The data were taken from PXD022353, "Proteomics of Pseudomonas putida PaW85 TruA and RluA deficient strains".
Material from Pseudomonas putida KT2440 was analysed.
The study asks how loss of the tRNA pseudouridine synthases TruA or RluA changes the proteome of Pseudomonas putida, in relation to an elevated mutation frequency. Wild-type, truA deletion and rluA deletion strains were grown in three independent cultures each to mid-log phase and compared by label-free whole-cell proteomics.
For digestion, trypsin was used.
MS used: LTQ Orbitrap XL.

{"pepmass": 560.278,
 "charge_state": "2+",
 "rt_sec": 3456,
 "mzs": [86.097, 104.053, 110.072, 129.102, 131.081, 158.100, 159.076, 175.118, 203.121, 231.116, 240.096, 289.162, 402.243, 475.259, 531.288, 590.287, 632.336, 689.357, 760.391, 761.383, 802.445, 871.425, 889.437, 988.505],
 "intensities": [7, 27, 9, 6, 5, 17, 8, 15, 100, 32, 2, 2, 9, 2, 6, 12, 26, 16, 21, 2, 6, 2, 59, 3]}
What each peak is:
immonium L/I	86.097
immonium M	104.053
y1	175.118
a2	203.121
b2	231.116
y2	289.162
y3	402.243
y4	531.288
y5	632.336
y6	760.391
y7-H2O	871.425
y7	889.437
y8	988.505
Suggested sequence: MVEQTELNR, 95%; or MVEQTEINR, 5%
The I/L forms fit the peaks equally well.
Modifications: none | Calculated monoisotopic mass: 1118.5390 Da | Bond coverage: 8 of 8 | Protein's organism: Pseudomonas putida